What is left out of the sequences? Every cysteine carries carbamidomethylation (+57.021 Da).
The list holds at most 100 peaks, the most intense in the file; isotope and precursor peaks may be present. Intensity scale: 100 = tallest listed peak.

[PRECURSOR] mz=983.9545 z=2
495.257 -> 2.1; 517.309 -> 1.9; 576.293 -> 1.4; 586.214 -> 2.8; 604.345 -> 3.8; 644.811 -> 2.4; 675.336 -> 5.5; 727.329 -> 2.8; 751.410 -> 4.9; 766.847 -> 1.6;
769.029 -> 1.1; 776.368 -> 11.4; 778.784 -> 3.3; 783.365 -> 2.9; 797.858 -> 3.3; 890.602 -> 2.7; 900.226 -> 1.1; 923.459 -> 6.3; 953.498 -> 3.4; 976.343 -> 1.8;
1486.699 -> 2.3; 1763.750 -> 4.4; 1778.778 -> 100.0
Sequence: no peptide assigned
Measured neutral mass: 1965.894 Da

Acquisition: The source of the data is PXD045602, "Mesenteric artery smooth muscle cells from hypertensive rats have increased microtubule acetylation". Sampled organism(s): Rattus norvegicus. Conditions of this sample: material: mesenteric artery; extract: anti-acetylated tubulin immunoprecipitation, trypsin and Glu-C digest. Cleavage enzyme: trypsin. Instrument for these spectra: timsTOF Pro. Fragment m/z values are singly charged equivalents where a charge could be assigned, and as recorded otherwise.